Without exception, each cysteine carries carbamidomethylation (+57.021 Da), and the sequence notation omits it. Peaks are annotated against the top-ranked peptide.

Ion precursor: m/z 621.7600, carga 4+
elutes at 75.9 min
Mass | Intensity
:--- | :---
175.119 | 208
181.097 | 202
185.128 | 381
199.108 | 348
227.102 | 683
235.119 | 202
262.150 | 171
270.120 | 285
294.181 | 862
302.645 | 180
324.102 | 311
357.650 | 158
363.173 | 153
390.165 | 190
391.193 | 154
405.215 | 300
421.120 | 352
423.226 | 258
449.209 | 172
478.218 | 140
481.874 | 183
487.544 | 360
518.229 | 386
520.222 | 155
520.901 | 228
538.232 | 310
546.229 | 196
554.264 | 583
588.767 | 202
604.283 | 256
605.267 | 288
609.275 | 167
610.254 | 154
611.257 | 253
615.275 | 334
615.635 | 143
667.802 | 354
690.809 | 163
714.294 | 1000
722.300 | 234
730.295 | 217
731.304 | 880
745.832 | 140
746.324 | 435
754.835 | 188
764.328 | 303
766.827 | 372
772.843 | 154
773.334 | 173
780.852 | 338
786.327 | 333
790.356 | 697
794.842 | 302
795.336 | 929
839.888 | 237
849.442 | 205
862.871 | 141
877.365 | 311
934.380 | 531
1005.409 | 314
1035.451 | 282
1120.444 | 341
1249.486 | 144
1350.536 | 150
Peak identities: [(235.12, "int(PH)"), (294.18, "y2"), (302.65, "b6-H2O²⁺"), (324.10, "int(YC)"), (357.65, "y5²⁺"), (405.22, "y3-H2O"), (421.12, "int(CME)"), (423.23, "y3"), (554.26, "y4"), (604.28, "b6-H2O"), (605.27, "b6-NH3"), (609.28, "b11-NH3²⁺"), (714.29, "y5"), (731.30, "b13-NH3²⁺"), (766.83, "b14-NH3²⁺"), (790.36, "b7-H2O"), (794.84, "b15-H2O²⁺"), (795.34, "b15-NH3²⁺"), (877.37, "y6"), (934.38, "y7"), (1005.41, "y8"), (1120.44, "y9"), (1249.49, "y10"), (1350.54, "y11")]
Leading candidate: QATSPHWSTHTEDAGYCMEFK picked at isotope +1
Chance of being right: 0.50
Next best: Q(+0.98)ATSPHWSTHTEDAGYCMEFK, probability 0.40
Deamidation and a 13C precursor both add about 1 Da.
Taxon: Homo sapiens

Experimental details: The sample derives from Homo sapiens. Extracellular matrix remodelling in varicose saphenous veins was compared with normal saphenous veins using proteomics. ECM proteins were sequentially extracted with NaCl and guanidine hydrochloride from tissue of six patients per group. Sample conditions: material: saphenous vein tissue; clinical group: normal saphenous vein; extract: 4 M guanidine hydrochloride extract. The sample was digested using trypsin. MS/MS fragmentation: HCD.